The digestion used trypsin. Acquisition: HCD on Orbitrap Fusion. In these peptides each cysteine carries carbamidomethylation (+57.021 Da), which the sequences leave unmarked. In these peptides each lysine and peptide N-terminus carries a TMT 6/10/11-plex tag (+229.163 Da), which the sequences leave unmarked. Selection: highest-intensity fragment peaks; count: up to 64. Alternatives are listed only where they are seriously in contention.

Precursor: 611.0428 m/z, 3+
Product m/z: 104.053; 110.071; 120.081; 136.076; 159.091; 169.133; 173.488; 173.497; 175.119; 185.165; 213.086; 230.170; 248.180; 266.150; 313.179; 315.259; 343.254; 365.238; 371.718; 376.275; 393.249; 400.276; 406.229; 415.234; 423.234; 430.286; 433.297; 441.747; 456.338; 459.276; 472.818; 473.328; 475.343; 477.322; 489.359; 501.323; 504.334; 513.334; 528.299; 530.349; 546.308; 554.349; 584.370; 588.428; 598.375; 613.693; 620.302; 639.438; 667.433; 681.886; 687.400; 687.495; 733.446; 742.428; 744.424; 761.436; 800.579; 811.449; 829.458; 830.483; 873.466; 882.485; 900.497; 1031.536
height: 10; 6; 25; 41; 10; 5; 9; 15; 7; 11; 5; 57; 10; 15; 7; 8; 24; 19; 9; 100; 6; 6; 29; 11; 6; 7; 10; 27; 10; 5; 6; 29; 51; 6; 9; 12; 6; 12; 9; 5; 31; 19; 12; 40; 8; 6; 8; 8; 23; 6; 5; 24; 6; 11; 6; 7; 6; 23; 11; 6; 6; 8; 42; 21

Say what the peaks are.
376.275	y1
230.170	whole tag
475.343	y2
900.497	b7
588.428	y3
546.308	b3
687.495	y4
811.449	b6-H2O
1031.536	b8
829.458	b6
415.234	internal-AMLV
742.428	b5
104.053	M immonium
528.299	b3-H2O
882.485	b7-H2O
800.579	y5
459.276	b2

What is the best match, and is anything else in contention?
QTSPVSAMLVLVK
Posterior probability: 99%

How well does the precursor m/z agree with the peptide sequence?
We calculate m/z 611.0424, so the error is +0.6 ppm.

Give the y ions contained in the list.
y1, y2, y3, y4 and y5.

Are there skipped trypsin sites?
None were missed.